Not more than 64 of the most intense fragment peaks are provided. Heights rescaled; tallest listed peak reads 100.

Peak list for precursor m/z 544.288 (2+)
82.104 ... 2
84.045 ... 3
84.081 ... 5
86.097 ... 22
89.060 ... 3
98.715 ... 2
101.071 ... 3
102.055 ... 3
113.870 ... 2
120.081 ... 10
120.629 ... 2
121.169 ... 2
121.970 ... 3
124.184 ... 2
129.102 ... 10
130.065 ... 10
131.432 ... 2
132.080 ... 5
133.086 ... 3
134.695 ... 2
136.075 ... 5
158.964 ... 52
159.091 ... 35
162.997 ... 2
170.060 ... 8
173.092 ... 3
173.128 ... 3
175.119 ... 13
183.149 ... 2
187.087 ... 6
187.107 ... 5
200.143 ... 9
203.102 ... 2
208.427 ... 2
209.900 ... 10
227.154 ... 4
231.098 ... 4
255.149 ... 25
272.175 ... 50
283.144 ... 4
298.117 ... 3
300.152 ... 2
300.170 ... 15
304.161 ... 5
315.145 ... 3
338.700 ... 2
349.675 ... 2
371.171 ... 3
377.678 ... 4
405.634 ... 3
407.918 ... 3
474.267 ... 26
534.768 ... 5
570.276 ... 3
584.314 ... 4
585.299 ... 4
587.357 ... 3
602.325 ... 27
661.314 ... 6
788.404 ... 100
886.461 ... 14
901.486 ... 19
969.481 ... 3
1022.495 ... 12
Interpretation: WLWQGLER [99%]
Modified residues: none | Elemental formula: C52H74N14O12 | Matched intensity: 54% | Backbone bonds with an ion: 6 of 7 | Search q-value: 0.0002 | Protein's organism: Candidatus Nitrosocaldus | Residues the ladder does not order: G5-L6
Ion assignments: 175.119: y1 +R; 304.161: y2 +E; 474.267: y4 +GL; 602.325: y5 +Q; 788.404: y6 +W; 901.486: y7 +L; 300.170: b2 +WL; 584.314: y5-H2O; 585.299: y5-NH3; 272.175: a2; 300.152: internal GLE; 315.145: internal WQ; 84.045: imm. E-H2O; 86.097: imm. L/I; 101.071: imm. Q; 102.055: imm. E; 159.091: imm. W

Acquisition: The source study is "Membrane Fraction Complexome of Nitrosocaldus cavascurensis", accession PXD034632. Organism of origin: Candidatus Nitrosocaldus cavascurensis. Sample conditions: material: cell membrane fraction; medium: freshwater medium with 1 mM ammonium chloride and 1 mM pyruvate; setting: bioreactor batch culture at 68 °C, pH 7.0; extract: n-dodecyl-beta-D-maltoside solubilized membrane proteins, blue-native PAGE gel bands. The protease here was trypsin. The mass spectrometer used for acquisition was Q Exactive HF. Fragment peaks have been charge-reduced to 1+ wherever their charge could be determined.